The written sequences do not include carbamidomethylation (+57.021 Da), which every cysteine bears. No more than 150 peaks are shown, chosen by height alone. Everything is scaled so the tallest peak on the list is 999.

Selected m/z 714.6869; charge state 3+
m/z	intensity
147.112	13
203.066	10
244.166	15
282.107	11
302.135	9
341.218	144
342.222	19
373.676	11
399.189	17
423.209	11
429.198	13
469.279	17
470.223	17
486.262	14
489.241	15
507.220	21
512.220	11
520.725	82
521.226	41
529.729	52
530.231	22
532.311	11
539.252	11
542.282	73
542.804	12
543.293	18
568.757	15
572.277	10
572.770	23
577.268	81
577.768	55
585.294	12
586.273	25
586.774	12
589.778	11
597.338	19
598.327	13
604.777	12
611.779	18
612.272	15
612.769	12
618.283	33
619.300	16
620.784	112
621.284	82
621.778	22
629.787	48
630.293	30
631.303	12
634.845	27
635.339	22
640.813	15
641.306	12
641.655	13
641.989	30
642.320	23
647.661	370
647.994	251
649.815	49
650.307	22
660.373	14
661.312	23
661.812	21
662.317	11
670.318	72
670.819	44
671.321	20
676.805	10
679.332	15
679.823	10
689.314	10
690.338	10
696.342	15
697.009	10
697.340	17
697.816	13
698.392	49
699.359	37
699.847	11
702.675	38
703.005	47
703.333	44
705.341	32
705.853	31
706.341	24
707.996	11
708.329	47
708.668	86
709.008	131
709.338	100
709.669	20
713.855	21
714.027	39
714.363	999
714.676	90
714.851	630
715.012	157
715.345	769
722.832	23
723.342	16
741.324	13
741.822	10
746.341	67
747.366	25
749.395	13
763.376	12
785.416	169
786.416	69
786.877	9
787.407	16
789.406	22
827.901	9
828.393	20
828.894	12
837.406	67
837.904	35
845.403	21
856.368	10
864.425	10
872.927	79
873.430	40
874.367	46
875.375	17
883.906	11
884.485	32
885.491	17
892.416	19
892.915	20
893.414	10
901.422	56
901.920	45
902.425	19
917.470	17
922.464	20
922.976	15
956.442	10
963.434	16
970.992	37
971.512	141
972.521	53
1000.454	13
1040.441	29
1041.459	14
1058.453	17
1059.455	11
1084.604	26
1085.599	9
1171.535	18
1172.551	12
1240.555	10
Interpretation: ETTHSFGNPSISVSTQQPPK, 99%
Calculated monoisotopic mass: 2141.0389 Da
Error: -0.0 ppm
Intensity explained: 32%
Bond coverage: 11 of 19
Precursor neutral mass: 2141.039 Da
Assignments: 147.11: y1 +K | 244.17: y2 +P | 341.22: y3 +P | 469.28: y4 +Q | 597.34: y5 +Q | 698.39: y6 +T | 785.42: y7 +S | 884.49: y8 +V | 971.51: y9 +S | 486.26: y9^2 | 1084.60: y10 +I | 542.80: y10^2 | 634.85: y12^2 +PS | 874.37: b8 | 1058.45: b10 +PS | 529.73: b10^2 | 1171.54: b11 +I | 586.27: b11^2 | 629.79: b12^2 +S | 679.33: b13^2 +V | 722.83: b14^2 +S | 837.41: b16^2 +TQ | 901.42: b17^2 +Q | 856.37: b8-H2O | 1040.44: b10-H2O | 520.73: b10-H2O^2 | 577.27: b11-H2O^2 | 1240.56: b12-H2O | 620.78: b12-H2O^2 | 670.32: b13-H2O^2 | 828.39: b16-H2O^2 | 892.42: b17-H2O^2 | 709.01: precursor-NH3^3 | 342.22: y3 M+1 | 521.23: b10-H2O^2 M+1 | 530.23: b10^2 M+1 | 577.77: b11-H2O^2 M+1 | 586.77: b11^2 M+1 | 621.28: b12-H2O^2 M+1 | 630.29: b12^2 M+1 | 670.82: b13-H2O^2 M+1 | 671.32: b13-H2O^2 M+2 | 709.34: precursor-NH3^3 M+1 | 709.67: precursor-NH3^3 M+2 | 786.42: y7 M+1 | 828.89: b16-H2O^2 M+1 | 837.90: b16^2 M+1 | 875.38: b8 M+1 | 885.49: y8 M+1 | 892.92: b17-H2O^2 M+1 | 893.41: b17-H2O^2 M+2 | 901.92: b17^2 M+1 | 902.43: b17^2 M+2 | 972.52: y9 M+1 | 1059.46: b10 M+1 | 1085.60: y10 M+1

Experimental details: Sample details: run type: standard. Fragmentation used: HCD. No biological sample was used; the peptides were synthesised.